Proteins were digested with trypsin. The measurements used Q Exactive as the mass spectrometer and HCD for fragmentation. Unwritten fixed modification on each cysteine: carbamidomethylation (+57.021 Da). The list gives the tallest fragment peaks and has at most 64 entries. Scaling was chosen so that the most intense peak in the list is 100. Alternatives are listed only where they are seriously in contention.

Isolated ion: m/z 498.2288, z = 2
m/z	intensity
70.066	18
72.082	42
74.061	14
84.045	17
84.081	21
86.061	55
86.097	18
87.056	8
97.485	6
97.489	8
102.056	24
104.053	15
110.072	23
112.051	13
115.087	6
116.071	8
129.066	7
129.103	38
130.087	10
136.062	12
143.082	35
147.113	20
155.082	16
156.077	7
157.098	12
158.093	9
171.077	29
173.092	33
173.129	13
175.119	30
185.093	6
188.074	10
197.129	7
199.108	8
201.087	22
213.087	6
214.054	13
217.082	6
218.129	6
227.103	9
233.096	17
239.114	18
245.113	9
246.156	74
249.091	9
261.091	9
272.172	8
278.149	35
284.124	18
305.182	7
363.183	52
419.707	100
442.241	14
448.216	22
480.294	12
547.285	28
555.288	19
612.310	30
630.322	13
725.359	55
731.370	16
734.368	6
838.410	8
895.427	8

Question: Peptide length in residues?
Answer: It contains 9 residues.

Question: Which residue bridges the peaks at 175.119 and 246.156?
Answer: Difference 71.037, in line with alanine (A) (residue mass 71.037).

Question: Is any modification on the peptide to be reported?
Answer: Yes. Mods: oxidation on M4.

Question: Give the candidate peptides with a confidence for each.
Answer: AETM[Oxidation]VSDAR
Assignment confidence: confident
Next best: none close

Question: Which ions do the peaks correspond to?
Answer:
72.08 imm V
74.06 imm T
84.05 imm E-H2O
102.06 imm E
104.05 imm M
158.09 y_1-NH3+
173.09 a_2+
175.12 y_1+
201.09 b_2+
246.16 y_2+
284.12 b_3-H2O+
448.22 y_4+
547.29 y_5+
630.32 y_6-CH4SO+
731.37 y_7-CH4SO+

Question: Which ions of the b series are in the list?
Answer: b2.